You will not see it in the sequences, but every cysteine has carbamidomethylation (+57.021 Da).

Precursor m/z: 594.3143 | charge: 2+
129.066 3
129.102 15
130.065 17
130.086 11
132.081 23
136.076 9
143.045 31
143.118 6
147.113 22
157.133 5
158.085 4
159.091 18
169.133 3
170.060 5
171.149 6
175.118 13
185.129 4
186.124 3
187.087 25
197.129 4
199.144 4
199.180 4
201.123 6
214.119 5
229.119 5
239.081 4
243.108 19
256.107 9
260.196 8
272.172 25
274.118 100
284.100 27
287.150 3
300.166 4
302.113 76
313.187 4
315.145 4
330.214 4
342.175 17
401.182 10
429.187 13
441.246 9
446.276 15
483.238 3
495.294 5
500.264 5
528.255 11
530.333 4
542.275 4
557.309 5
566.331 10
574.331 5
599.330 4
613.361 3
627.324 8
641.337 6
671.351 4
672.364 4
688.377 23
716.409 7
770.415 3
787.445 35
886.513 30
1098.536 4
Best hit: DWVVNQWIK (99%)
Precursor error: +0.5 ppm | Backbone bonds with an ion: 7 of 8 | Protein match: 2,3,4,5-tetrahydropyridine-2,6-dicarboxylate N-succinyltransferase (dapD, Q1LNH0) | Residues: 53-61 | Order not shown by the fragments: D1-W2
Labelled peaks: a2+ (274.118), b2+ (302.113), y6+ (787.445), y7+ (886.513), b2-H2O+ (284.100), y5+ (688.377), y1+ (147.113), internal-NQ (243.108), imm(W) (159.091), internal-VNQ (342.175), y3+ (446.276), y1-H2O+ (129.102), internal-NQW (429.187), y1-NH3+ (130.086), internal-VNQW (528.255), b3+ (401.182), internal-VVNQ (441.246), y2+ (260.196), internal-VV-CO (171.149), y4+ (574.331), internal-VN (214.119), y4-NH3+ (557.309), internal-VV (199.144), y5-NH3+ (671.351), internal-VVN (313.187), internal-NQWI (542.275), internal-QW (315.145), y6-NH3+ (770.415), internal-QW-CO (287.150), internal-VN-CO (186.124)

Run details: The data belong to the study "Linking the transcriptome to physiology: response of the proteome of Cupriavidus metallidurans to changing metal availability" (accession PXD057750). Taxonomy: Cupriavidus metallidurans CH34. Sample details: medium: Tris-buffered mineral salt medium with sodium gluconate. Proteins were proteolysed with trypsin. Instrument = Orbitrap Exploris 480; fragmentation = HCD.